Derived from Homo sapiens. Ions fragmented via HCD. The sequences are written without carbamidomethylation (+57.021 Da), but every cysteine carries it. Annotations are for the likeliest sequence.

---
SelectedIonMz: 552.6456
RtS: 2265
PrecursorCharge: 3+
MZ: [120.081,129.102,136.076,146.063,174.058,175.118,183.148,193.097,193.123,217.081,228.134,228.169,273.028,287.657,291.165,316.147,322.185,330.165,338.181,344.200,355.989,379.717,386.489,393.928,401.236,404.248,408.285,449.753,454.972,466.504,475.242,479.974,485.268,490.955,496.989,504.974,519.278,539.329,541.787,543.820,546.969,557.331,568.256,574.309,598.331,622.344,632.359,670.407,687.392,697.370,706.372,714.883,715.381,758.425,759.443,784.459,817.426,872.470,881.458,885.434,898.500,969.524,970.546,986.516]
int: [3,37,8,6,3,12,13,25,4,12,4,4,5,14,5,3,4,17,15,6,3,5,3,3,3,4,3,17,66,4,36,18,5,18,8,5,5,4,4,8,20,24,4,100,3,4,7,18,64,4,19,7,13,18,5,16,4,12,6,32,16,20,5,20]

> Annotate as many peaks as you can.
y1 +R (175.118); y2 +Y (338.181); y3 +H (475.242); y4 +V (574.309); y4++ (287.657); y5 +I (687.392); y5++ (344.200); y6 +A (758.425); y6++ (379.717); y7 +N (872.470); y8 +N (986.516); y12++ (714.883); b2 +KV (228.169); b5 +SEI (557.331); b6 +I (670.407); b7 +N (784.459); b8 +N (898.500); b8++ (449.753); b9 +A (969.524); b9++ (485.268); y9-NH3++ (541.787); y10-NH3++ (598.331); y12-NH3++ (706.372); b8-NH3 (881.458); parent-NH3+++ (546.969); int SE (217.081); int IN (228.134); int VSE (316.147); int SEI (330.165); immonium Y (136.076)

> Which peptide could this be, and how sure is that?
KVSEIINNAIVHYR - secure, 99%